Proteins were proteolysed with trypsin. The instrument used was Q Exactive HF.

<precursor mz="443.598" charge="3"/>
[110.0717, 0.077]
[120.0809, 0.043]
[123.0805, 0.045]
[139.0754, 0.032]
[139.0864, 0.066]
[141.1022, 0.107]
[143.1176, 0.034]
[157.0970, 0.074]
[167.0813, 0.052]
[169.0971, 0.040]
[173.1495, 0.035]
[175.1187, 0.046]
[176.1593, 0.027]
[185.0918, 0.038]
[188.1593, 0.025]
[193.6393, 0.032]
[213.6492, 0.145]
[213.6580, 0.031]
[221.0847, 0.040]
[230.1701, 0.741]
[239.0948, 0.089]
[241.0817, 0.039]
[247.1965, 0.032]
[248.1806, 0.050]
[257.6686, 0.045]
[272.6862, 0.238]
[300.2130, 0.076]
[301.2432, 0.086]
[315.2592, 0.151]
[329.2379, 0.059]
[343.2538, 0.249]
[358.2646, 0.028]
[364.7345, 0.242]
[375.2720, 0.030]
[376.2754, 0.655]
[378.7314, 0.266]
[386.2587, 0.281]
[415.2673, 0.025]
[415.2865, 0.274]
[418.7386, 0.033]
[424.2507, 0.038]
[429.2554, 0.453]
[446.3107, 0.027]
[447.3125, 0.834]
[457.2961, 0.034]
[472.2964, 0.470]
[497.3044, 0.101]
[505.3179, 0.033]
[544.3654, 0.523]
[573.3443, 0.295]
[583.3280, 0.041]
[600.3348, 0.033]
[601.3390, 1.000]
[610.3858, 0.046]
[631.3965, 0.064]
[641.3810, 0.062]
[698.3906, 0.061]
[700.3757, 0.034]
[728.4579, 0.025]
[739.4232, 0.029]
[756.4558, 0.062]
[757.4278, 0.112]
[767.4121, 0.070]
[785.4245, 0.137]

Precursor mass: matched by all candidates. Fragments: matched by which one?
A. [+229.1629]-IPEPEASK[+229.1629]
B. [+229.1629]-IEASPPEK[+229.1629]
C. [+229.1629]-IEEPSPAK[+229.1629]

C, sequence [+229.1629]-IEEPSPAK[+229.1629].

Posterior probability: 99%
Ions assigned: 141.1022 (internal PA-CO), 157.0970 (internal PS-CO), 167.0813 (internal PS-H2O), 169.0971 (internal PA), 185.0918 (internal PS), 230.1701 (tag ion), 272.6862 (y3(2+)), 315.2592 (a1), 343.2538 (b1), 358.2646 (y1-H2O), 376.2754 (y1), 447.3125 (y2), 472.2964 (b2), 544.3654 (y3), 573.3443 (a3), 583.3280 (b3-H2O), 601.3390 (b3), 631.3965 (y4), 698.3906 (b4), 757.4278 (a5), 767.4121 (b5-H2O), 785.4245 (b5)